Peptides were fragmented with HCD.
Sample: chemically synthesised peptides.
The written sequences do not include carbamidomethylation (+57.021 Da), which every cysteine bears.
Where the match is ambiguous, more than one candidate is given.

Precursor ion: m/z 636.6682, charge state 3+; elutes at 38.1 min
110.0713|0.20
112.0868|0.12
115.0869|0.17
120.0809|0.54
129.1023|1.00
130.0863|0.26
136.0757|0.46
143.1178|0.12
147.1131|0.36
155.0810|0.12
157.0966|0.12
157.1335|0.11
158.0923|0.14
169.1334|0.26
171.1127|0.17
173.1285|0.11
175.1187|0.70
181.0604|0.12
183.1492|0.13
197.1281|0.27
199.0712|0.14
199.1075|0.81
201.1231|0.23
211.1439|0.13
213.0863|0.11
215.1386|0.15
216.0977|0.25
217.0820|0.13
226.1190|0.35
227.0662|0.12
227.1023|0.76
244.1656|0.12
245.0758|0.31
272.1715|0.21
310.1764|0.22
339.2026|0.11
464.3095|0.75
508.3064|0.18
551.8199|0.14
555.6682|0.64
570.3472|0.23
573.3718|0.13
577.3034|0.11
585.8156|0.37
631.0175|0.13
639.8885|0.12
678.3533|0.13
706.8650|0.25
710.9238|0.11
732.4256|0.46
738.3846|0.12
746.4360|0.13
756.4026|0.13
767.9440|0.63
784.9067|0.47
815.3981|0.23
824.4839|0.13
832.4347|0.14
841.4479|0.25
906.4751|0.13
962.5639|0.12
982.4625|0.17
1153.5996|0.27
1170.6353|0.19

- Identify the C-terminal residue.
  R (arginine).

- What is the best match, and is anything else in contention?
  PEIGVGGQPQICFPRPR
Conf.: 99%

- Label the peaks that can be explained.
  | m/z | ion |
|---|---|
| 112.0868 | immonium R-NH3 |
| 120.0809 | immonium F |
| 158.0923 | y1-NH3 |
| 175.1187 | y1 |
| 199.1075 | a2 |
| 227.1023 | b2 |
| 272.1715 | y2 |
| 339.2026 | internal PQI |
| 508.3064 | y4-NH3 |
| 577.3034 | y9-NH3(2+) |
| 585.8156 | y9(2+) |
| 678.3533 | y11(2+) |
| 706.8650 | y12(2+) |
| 738.3846 | b8 |
| 756.4026 | y13(2+) |
| 784.9067 | y14(2+) |
| 815.3981 | y6-NH3 |
| 832.4347 | y6 |
| 841.4479 | y15(2+) |
| 1153.5996 | y9-NH3 |
| 1170.6353 | y9 |

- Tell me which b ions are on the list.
  b2 and b8.

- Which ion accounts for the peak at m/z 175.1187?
  m/z 175.1187, ion y1, the last residue (R), charge 1+.